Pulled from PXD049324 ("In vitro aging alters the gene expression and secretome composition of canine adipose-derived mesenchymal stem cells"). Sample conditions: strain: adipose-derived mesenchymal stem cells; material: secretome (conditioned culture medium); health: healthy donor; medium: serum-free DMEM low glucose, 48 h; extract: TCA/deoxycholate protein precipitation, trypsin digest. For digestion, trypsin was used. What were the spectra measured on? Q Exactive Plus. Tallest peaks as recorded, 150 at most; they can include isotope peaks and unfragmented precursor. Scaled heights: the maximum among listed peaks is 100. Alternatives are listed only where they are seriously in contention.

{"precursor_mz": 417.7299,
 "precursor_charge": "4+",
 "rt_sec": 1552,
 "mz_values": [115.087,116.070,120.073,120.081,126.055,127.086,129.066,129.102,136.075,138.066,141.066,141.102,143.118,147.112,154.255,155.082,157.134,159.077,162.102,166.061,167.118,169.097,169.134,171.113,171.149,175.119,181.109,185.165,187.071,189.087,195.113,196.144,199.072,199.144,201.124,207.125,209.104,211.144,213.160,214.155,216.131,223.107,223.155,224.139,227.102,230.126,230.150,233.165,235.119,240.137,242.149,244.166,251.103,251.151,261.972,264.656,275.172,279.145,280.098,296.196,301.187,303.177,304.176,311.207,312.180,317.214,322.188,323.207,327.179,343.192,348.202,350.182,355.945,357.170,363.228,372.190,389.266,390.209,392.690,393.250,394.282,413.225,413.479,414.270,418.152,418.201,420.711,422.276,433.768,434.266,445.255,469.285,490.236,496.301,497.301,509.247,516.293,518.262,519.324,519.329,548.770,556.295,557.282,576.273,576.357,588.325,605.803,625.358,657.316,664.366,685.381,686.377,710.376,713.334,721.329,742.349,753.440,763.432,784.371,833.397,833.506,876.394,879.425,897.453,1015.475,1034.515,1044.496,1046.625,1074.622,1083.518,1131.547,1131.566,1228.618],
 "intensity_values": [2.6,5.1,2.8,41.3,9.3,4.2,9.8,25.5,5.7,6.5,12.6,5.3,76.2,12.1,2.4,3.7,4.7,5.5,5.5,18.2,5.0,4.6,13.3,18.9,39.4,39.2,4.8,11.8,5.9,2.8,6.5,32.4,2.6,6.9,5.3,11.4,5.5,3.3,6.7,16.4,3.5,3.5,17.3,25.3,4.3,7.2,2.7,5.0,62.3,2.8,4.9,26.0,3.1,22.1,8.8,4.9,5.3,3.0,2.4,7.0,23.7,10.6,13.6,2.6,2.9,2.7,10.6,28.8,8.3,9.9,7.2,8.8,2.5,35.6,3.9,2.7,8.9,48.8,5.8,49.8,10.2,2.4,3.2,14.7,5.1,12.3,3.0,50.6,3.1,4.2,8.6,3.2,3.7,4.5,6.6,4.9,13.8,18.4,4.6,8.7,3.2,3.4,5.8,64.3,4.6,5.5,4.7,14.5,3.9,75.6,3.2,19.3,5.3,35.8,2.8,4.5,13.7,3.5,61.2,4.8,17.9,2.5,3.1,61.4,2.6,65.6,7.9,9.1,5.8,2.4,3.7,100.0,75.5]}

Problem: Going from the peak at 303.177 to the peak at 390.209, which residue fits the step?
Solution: The match is serine (S): gap 87.032, residue mass 87.032.

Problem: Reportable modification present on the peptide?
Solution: No modifications to list.

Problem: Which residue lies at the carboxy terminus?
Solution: Residue: arginine (R).

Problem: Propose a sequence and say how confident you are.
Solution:
1. QLVVPPHLAHGESGAR	99%

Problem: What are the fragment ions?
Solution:
| m/z | ion |
|---|---|
| 1131.566 | y11 |
| 1228.618 | y12 |
| 1034.515 | y10 |
| 576.273 | y6 |
| 235.119 | int(PH) |
| 897.453 | y9 |
| 784.371 | y8 |
| 422.276 | b4-H2O |
| 393.250 | int(VVPP) |
| 390.209 | y4 |
| 171.149 | int(VV-CO) |
| 175.119 | y1 |
| 713.334 | y7 |
| 357.170 | y7++ |
| 323.207 | b3-H2O |
| 224.139 | b2-H2O |
| 251.151 | int(HL) |
| 223.155 | int(HL-CO) |
| 214.155 | a2 |
| 516.293 | int(PPHLA) |
| 753.440 | b7-H2O |
| 185.165 | int(LV-CO) |
| 207.125 | int(PH-CO) |
| 303.177 | y3 |
| 322.188 | int(HLA) |
| 129.066 | int(GA) |
| 519.329 | b5-H2O |
| 445.255 | int(PPHL) |
| 348.202 | int(PHL) |
| 296.196 | int(VVP) |
| 199.144 | int(VV) |
| 213.160 | int(LV) |
| 195.113 | int(PP) |
| 187.071 | int(GE) |
| 557.282 | y11-H2O++ |
| 392.690 | y8++ |
| 1074.622 | b10-H2O |
| 159.077 | int(GE-CO) |
| 209.104 | int(AH) |
| 167.118 | int(PP-CO) |
| 242.149 | b2 |
| 509.247 | y10-NH3++ |
| 181.109 | int(AH-CO) |
| 605.803 | y12-H2O++ |
| 556.295 | int(PHLAH) |
| 413.479 | precursor-H2O++++ isotope |
| 469.285 | b9-H2O++ |
| 433.768 | b8-H2O++ |
| 413.225 | precursor-H2O++++ |
Likely interfering peptide: AVSYLGPK, 2+, precursor 417.74. Ions: y1 147.112, b2 171.113, y2 244.166, y3 301.187, y4 414.270, y6 664.366, y7 763.432